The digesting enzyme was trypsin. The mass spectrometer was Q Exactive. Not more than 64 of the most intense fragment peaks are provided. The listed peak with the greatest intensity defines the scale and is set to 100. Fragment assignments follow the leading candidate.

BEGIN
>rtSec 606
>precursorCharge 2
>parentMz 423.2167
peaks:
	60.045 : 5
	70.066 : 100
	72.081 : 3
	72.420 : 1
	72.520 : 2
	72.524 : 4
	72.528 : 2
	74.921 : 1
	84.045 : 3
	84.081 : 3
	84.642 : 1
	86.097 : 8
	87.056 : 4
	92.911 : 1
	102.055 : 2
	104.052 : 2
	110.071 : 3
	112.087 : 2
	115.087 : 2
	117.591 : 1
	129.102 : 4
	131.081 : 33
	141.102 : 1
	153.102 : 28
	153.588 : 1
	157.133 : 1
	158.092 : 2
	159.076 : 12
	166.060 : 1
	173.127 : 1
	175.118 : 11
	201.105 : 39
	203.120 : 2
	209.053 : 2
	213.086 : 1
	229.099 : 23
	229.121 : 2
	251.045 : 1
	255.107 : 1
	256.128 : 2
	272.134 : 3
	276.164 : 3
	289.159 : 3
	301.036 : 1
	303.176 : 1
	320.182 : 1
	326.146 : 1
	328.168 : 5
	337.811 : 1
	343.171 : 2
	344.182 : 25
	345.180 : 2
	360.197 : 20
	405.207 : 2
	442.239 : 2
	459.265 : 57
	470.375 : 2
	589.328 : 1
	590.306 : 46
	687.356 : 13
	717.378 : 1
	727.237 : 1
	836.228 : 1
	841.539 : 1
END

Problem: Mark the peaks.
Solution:
a1	60.05
immonium P	70.07
immonium V	72.08
immonium N	87.06
immonium M	104.05
immonium R-NH3	112.09
a2	131.08
y1-NH3	158.09
b2	159.08
y1	175.12
PM-CO internal	201.11
PM internal	229.10
b3	256.13
y2-NH3	272.13
y2	289.16
PMV internal	328.17
y3-NH3	343.17
y6++	344.18
y3	360.20
y4-NH3	442.24
y4	459.27
y5	590.31
y6	687.36

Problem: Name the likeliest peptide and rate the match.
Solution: SAPMVANR [99%]

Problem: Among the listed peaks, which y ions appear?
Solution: y1, y2, y3, y4, y5 and y6.

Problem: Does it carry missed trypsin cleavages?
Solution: None were missed.